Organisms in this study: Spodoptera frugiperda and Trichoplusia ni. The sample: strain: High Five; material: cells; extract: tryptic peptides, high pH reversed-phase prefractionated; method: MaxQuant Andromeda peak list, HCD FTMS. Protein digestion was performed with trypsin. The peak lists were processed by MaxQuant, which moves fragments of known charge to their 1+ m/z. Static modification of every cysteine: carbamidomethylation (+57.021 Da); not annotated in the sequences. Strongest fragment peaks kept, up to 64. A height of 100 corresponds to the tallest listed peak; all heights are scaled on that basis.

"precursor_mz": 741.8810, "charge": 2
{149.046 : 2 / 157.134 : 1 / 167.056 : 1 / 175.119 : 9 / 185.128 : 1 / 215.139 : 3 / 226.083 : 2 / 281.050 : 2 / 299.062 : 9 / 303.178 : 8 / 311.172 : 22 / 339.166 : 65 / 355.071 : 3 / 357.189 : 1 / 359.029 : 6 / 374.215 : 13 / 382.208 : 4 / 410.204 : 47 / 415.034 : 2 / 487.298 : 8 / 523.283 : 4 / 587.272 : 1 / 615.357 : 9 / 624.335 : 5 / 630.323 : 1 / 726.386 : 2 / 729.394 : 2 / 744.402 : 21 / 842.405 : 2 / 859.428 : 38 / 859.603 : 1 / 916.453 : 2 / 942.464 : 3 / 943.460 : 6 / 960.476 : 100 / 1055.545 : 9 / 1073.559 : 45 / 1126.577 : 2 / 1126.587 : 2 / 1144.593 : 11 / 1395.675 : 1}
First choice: [Gln->pyro-Glu]-QNLALTDEQLAQR
Reliability: 0.99
PTMs: cyclisation to pyroglutamate on the N-terminus; Share of listed intensity explained: 91%; Backbone bonds with an ion: 11 of 12; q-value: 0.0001; Protein: Small glutamine-rich tetratricopeptide repeat-containing protein alpha-like (LOC113499301, A0A7E5W4H2); Taxon: Trichoplusia ni; Measured neutral mass: 1481.747 Da; Order taken from the database: Q1-N2
Fragment assignments:
{149.046 : 2 = none / 157.134 : 1 = internal-LA-CO / 167.056 : 1 = none / 175.119 : 9 = y1+ / 185.128 : 1 = internal-LA / 215.139 : 3 = internal-LT / 226.083 : 2 = b2+ / 281.050 : 2 = none / 299.062 : 9 = none / 303.178 : 8 = y2+ / 311.172 : 22 = a3+ / 339.166 : 65 = b3+ / 355.071 : 3 = none / 357.189 : 1 = y3-NH3+ / 359.029 : 6 = none / 374.215 : 13 = y3+ / 382.208 : 4 = a4+ / 410.204 : 47 = b4+ / 415.034 : 2 = none / 487.298 : 8 = y4+ / 523.283 : 4 = b5+ / 587.272 : 1 = none / 615.357 : 9 = y5+ / 624.335 : 5 = b6+ / 630.323 : 1 = none / 726.386 : 2 = y6-H2O+ / 729.394 : 2 = none / 744.402 : 21 = y6+ / 842.405 : 2 = y7-NH3+ / 859.428 : 38 = y7+ / 859.603 : 1 = none / 916.453 : 2 = none / 942.464 : 3 = y8-H2O+ / 943.460 : 6 = none / 960.476 : 100 = y8+ / 1055.545 : 9 = y9-H2O+ / 1073.559 : 45 = y9+ / 1126.577 : 2 = none / 1126.587 : 2 = y10-H2O+ / 1144.593 : 11 = y10+ / 1395.675 : 1 = none}